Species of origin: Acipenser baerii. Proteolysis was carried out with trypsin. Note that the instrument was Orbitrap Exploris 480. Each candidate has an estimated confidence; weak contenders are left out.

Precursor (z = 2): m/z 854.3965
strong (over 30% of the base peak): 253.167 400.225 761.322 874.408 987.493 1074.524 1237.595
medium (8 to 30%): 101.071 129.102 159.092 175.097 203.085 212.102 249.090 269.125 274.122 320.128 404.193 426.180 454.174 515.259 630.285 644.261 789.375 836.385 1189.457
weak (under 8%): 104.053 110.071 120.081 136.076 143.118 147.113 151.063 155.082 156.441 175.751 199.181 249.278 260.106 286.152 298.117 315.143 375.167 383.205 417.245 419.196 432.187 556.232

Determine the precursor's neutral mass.
Subtract 1.00728 from the m/z and multiply the result by 2: 1706.778 Da.

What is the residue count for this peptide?
16 residues in total.

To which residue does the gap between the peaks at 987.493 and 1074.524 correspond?
Peak-to-peak difference 87.031; matches serine (S), residue mass 87.032.

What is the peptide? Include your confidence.
* AMGPNYSIIMDN[Deamidated]GPAR (prob. 0.99)

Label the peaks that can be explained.
y5 (515.259), y6 (630.285), y7 (761.322), y8 (874.408), y9 (987.493), y10 (1074.524), y11 (1237.595), b2 (203.085), b3 (260.106), y4-NH3 (383.205), b5-NH3 (454.174), int. GP (155.082), int. PN (212.102), int. GPN (269.125), int. PNY (375.167), int. GPNY (432.187), M immonium (104.053), Y immonium (136.076)